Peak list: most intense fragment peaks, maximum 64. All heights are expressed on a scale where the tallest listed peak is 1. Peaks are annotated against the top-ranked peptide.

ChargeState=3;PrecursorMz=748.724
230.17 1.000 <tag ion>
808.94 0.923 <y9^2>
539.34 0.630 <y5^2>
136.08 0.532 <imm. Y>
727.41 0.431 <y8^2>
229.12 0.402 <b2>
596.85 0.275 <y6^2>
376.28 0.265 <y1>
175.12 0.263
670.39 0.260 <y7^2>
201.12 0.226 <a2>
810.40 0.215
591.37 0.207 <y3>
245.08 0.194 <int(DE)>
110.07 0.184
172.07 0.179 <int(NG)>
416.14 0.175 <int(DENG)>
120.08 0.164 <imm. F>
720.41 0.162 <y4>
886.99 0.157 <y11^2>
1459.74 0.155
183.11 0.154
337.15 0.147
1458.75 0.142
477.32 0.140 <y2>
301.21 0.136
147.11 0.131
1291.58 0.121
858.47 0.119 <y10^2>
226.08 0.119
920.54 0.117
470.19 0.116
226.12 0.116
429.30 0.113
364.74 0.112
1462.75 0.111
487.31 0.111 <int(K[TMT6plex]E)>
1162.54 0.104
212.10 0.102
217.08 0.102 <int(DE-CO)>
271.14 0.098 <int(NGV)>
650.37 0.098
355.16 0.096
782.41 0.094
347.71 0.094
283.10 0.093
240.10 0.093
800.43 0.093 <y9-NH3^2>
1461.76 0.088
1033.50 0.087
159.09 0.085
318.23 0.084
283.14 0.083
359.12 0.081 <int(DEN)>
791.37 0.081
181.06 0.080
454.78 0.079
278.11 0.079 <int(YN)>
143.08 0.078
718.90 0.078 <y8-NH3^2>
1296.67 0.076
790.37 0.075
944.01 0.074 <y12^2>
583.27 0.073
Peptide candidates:
* IDENGVYNFDK[TMT6plex]ENTK[TMT6plex]: high
PTMs: a TMT 6/10/11-plex tag on K11 and a TMT 6/10/11-plex tag on K15; Calculated mass: 2243.1476 Da; Matched intensity: 63%; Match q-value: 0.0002; Neutral mass: 2243.150 Da

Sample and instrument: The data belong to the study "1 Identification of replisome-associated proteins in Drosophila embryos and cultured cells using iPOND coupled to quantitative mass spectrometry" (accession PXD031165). Sample origin: Drosophila melanogaster. Recorded for this sample: extract: iPOND streptavidin pull-down of EdU-labelled nascent chromatin; multiplexed conditions: EdU pulse and thymidine chase replicates. The protein sample was treated with trypsin for digestion. Dissociation method: HCD.